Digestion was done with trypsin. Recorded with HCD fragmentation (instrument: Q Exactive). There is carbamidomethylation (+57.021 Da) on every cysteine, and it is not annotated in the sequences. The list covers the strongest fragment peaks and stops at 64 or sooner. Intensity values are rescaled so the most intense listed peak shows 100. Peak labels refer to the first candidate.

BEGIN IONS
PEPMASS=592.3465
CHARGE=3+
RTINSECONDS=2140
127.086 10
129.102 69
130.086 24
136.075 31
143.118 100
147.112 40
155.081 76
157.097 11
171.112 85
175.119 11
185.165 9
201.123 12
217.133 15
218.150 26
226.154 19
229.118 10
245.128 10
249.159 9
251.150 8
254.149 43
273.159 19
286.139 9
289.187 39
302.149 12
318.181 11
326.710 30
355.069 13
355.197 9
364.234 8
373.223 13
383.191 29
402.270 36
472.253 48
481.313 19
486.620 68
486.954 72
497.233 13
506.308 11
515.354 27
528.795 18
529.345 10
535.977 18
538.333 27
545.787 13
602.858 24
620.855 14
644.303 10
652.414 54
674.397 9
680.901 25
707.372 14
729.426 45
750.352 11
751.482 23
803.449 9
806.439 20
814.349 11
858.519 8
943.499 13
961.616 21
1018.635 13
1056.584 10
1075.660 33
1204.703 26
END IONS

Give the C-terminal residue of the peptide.
Lysine [K].

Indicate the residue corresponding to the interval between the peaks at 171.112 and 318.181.
Observed difference: 147.069. Matching residue: phenylalanine (F). Residue mass: 147.068.

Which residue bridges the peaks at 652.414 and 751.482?
They sit 99.068 apart, and that matches valine (V) (residue mass 99.068).

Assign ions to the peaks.
147.112 → y1
218.150 → y2
289.187 → y3
402.270 → y4
515.354 → y5
652.414 → y6
326.710 → y6^2
751.482 → y7
961.616 → y9
481.313 → y9^2
1018.635 → y10
1075.660 → y11
538.333 → y11^2
1204.703 → y12
602.858 → y12^2
680.901 → y14^2
729.426 → y15^2
486.620 → y15^3
171.112 → b2
318.181 → b3
472.253 → b5
129.102 → y1-H2O
130.086 → y1-NH3
201.123 → y2-NH3
806.439 → b17-NH3^2
143.118 → a2
127.086 → int(PG-CO)
155.081 → int(PG)
157.097 → int(GV)
217.133 → int(FP-CO)
229.118 → int(VQ[Deamidated])
245.128 → int(FP)
251.150 → int(HI)
254.149 → int(PGV)
286.139 → int(GVQ[Deamidated])
302.149 → int(FPG)
364.234 → int(HII)
383.191 → int(PGVQ[Deamidated])
497.233 → int(PGVQ[Deamidated]GG)
486.954 → y15^3+i

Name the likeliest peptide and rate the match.
AVFPGVQ[Deamidated]GGPLVHIIAAK
Est. probability: 0.99
Runners-up: none in contention